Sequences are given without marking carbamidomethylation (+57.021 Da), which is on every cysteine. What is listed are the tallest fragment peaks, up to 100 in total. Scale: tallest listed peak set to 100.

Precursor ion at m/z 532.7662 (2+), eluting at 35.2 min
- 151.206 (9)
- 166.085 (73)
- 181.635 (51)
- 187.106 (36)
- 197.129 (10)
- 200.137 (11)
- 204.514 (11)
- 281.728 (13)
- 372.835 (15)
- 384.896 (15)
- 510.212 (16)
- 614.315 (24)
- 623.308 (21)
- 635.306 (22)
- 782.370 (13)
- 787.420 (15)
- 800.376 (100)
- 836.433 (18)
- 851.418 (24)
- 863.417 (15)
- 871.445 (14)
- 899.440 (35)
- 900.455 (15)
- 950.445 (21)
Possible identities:
#1 KADIADADVF	75%
Measured neutral mass: 1063.518 Da
Fragment assignments: {"y1": 166.085, "b2": 200.137, "b6": 614.315, "b8-H2O": 782.370, "b8": 800.376, "a9": 871.445, "b9": 899.440}

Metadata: The specimen is from Saccharomyces cerevisiae. Vacuole isolation from stationary-phase cells; digestion with the Preomics iST kit; label-free DDA on an Orbitrap Eclipse with FAIMS (-45/-65 V); Proteome Discoverer search against UniProt yeast, 1% FDR. Conditions of this sample: strain: BY4741; material: isolated vacuoles; genotype: wild type; time: stationary phase. enzyme=trypsin. Spectra were acquired by HCD fragmentation; the instrument was Orbitrap Eclipse.